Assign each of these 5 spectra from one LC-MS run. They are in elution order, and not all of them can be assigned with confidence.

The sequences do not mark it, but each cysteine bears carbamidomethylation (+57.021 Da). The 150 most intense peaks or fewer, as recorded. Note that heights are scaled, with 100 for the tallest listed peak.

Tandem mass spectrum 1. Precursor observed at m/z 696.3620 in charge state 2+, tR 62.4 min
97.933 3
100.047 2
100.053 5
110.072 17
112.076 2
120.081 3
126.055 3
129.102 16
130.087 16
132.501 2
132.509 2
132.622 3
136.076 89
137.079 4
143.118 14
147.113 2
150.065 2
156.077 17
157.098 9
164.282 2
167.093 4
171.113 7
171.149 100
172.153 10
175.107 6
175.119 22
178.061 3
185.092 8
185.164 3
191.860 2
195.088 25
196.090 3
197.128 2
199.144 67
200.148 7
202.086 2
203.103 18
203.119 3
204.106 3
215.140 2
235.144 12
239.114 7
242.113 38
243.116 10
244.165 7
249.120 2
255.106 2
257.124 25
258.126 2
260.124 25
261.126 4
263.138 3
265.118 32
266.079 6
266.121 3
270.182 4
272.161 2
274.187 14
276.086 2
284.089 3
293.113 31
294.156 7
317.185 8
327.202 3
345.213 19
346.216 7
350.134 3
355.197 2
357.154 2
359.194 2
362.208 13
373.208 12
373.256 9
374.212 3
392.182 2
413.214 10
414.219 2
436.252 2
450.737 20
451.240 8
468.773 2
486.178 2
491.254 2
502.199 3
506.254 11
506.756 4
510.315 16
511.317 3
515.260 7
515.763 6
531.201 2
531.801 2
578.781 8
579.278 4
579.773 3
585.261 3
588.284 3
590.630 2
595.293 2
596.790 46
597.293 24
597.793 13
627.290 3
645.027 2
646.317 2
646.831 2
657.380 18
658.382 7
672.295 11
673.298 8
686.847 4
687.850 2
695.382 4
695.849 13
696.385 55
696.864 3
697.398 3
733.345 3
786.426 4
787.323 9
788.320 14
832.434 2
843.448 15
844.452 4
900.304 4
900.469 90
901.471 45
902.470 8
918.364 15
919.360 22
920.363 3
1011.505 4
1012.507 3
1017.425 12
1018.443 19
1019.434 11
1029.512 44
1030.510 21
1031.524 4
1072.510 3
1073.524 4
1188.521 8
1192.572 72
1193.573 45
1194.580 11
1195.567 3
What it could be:
- VVYEGGEFHVVR as its M+1 isotope (99%)
Fragment matches: 171.149 a2, 900.469 y8, 136.076 imm Y, 1192.572 y10, 199.144 b2, 596.790 y10++, 901.471 y8 isotope, 1193.573 y10 isotope, 1029.512 y9, 265.118 int(YE-CO), 293.113 int(YE), 597.293 y10++ isotope, 175.119 y1, 1030.510 y9 isotope, 450.737 y8++, 657.380 y5, 110.072 imm H, 510.315 y4, 843.448 y7, 274.187 y2, 362.208 b3, 597.793 y10++ 2nd isotope, 235.144 int(VY-CO), 1194.580 y10 2nd isotope, 506.254 y9-H2O++, 172.153 a2 isotope, 373.256 y3, 902.470 y8 2nd isotope, 451.240 y8++ isotope, 200.148 b2 isotope, 658.382 y5 isotope, 515.260 y9++, 515.763 y9++ isotope, 844.452 y7 isotope, 1011.505 y9-H2O, 137.079 imm Y isotope, 686.847 precursor-H2O++, 786.426 y6, 506.756 y9-H2O++ isotope, 266.121 int(YE-CO) isotope, 120.081 imm F, 350.134 int(YEG), 263.138 int(VY), 511.317 y4 isotope, 588.284 y10-NH3++, 1012.507 y9-H2O isotope, 491.254 b4, 392.182 int(VYE)

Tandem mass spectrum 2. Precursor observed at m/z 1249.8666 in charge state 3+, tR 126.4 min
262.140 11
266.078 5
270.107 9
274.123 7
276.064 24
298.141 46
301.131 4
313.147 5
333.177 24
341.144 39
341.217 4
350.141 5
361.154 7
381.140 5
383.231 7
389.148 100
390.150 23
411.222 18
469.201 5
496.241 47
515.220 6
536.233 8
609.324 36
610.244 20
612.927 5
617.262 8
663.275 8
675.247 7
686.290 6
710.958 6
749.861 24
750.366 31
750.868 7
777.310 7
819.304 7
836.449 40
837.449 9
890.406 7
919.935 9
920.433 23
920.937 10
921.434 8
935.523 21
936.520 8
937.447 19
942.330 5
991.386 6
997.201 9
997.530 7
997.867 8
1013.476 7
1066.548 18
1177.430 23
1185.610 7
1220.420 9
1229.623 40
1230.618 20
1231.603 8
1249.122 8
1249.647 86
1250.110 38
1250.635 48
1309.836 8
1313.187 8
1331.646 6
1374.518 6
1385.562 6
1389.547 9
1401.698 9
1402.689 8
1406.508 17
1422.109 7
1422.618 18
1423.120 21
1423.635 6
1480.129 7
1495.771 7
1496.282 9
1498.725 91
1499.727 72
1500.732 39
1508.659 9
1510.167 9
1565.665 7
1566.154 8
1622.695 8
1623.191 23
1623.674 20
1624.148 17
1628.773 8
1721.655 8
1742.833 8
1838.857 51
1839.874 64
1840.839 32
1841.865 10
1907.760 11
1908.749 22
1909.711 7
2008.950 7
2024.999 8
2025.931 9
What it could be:
- IDCIDNGDGSCDVHYWPN[+0.9840]EPGDYMVNILYADK as its M+1 isotope (90%)
Fragment matches: 389.148 b3, 1498.725 y13, 1499.727 y13 isotope, 1839.874 y16, 496.241 y4, 1229.623 y10, 836.449 y7, 1500.732 y13 2nd isotope, 609.324 y5, 750.366 y13++ isotope, 749.861 y13++, 333.177 y3, 276.064 int(DC), 920.433 y16++, 390.150 b3 isotope, 1623.191 y28++, 1908.749 b16 isotope, 1423.120 y24++ isotope, 935.523 y8, 1230.618 y10 isotope, 1422.618 y24++, 1066.548 y9, 1907.760 b16, 262.140 y2, 920.937 y16++ isotope, 2025.931 y17, 1508.659 y26++, 270.107 int(PGD), 837.449 y7 isotope, 1721.655 b15, 921.434 y16++ 2nd isotope, 1566.154 y27++ isotope, 936.520 y8 isotope, 617.262 b5, 1565.665 y27++, 274.123 int(CI), 750.868 y13++ 2nd isotope, 361.154 a3, 1013.476 y17++, 1480.129 y25++, 341.217 int(NIL), 301.131 int(HY)

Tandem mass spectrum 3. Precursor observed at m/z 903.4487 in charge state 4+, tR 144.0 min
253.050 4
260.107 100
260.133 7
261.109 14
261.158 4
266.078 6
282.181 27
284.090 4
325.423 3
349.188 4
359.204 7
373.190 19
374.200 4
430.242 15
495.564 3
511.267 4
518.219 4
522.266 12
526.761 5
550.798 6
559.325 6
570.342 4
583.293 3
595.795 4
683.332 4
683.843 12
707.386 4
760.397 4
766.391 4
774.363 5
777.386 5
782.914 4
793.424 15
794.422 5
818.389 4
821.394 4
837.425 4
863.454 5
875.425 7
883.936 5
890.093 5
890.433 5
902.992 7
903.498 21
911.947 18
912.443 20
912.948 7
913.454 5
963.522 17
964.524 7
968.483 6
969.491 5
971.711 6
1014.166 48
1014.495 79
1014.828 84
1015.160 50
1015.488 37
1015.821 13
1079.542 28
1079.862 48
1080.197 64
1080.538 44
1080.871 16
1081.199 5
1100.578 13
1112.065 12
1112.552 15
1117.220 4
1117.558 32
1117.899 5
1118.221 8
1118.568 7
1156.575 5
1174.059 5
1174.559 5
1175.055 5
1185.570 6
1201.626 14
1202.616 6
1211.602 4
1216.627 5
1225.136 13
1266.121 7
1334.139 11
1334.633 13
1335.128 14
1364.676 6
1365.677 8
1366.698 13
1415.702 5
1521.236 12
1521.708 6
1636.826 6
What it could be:
- VCIPVPLYHCFGMVLGSFACVTHGITAVYPSR as its M+2 isotope (90%)
Fragment matches: 260.107 b2, 1014.828 y27+++ 2nd isotope, 1014.495 y27+++ isotope, 1015.160 y27+++ 3rd isotope, 1014.166 y27+++, 1117.558 y30+++ isotope, 1079.542 y29+++, 912.443 y17++ isotope, 373.190 b3, 911.947 y17++, 963.522 y9, 793.424 y7, 1335.128 y24++ 2nd isotope, 261.109 b2 isotope, 1201.626 y11, 1334.633 y24++ isotope, 1100.578 y10, 522.266 y4, 1112.065 y21++, 1334.139 y24++, 912.948 y17++ 2nd isotope, 964.524 y9 isotope, 359.204 y3, 550.798 y10++, 968.483 y18++, 1185.570 y22++, 1117.899 y30+++ 2nd isotope, 794.422 y7 isotope, 913.454 y17++ 3rd isotope, 1117.220 y30+++, 511.267 y14+++, 766.391 y14++, 707.386 int(PVPLYH)

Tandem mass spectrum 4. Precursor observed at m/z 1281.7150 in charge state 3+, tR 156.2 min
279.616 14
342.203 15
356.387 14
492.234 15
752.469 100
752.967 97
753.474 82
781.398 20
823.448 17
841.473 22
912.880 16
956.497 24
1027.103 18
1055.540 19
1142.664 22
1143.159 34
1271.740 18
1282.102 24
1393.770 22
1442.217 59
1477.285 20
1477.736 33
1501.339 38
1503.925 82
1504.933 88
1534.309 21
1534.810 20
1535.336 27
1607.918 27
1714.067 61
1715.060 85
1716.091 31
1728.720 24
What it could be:
- LGTEVELVDVGTETLPDGSTLPLPPVLLGILGSNPAKK as its M+3 isotope (60%)
Fragment matches: 752.469 y15++, 752.967 y15++ isotope, 1504.933 y15 isotope, 1715.060 y17 isotope, 1503.925 y15, 753.474 y15++ 2nd isotope, 1714.067 y17, 1143.159 y23++ isotope, 956.497 b9, 1142.664 y23++, 841.473 b8, 823.448 b8-H2O, 342.203 y7-H2O++

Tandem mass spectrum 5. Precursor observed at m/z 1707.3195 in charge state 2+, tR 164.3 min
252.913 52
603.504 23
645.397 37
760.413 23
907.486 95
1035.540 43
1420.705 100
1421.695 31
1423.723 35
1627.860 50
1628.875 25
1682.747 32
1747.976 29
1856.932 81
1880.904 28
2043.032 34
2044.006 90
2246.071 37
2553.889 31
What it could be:
- LYTQAGGYGAWMASVNDGFQFLQFDLGQVTK as its M+1 isotope (60%)
Fragment matches: 907.486 y8, 1856.932 y16, 1627.860 y14, 645.397 y6, 2043.032 y18, 1628.875 y14 isotope

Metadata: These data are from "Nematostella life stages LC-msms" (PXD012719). The sample derives from Nematostella vectensis. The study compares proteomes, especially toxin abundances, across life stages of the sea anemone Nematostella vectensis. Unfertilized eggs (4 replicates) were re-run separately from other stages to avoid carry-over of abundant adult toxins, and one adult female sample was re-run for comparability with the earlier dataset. Digestion: trypsin. Acquired on Q Exactive with HCD.